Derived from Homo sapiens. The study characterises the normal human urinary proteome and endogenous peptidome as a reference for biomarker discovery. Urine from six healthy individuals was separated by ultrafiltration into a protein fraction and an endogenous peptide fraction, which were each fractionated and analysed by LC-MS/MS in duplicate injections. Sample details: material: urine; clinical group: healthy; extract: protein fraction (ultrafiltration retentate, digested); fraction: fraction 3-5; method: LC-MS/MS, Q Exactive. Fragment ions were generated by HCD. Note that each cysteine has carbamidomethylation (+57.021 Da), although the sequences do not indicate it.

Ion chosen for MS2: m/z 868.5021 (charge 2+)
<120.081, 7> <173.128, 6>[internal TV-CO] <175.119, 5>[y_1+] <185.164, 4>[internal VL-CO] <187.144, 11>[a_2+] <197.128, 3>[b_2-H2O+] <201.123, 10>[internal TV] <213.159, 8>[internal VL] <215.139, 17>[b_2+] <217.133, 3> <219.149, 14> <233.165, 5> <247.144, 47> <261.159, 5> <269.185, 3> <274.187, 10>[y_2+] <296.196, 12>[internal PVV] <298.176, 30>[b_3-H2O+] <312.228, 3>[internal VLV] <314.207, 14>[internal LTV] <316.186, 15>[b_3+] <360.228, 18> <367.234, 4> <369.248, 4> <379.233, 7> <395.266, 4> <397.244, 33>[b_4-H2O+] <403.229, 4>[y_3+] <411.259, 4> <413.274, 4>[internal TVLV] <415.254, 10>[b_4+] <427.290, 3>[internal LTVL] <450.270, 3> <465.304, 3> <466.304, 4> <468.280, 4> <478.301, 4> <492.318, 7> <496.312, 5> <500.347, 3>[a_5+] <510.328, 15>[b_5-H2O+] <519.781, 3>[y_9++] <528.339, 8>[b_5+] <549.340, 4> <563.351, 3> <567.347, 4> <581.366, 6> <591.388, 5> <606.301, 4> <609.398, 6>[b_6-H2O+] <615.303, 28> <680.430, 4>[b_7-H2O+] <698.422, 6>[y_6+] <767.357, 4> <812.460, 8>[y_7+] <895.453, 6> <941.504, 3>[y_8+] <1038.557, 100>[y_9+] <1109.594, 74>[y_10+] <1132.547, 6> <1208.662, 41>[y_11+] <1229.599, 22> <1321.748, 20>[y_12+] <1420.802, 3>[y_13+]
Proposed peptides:
1. TLTVLVAPENPVVEVR (confidence 0.99)
Modified residues: none
Chemical formula: C78H134N20O24
Matched intensity: 67%
Protein match: Cell adhesion molecule 4 (CADM4, Q8NFZ8)
Residues: 117-132
Organism: Homo sapiens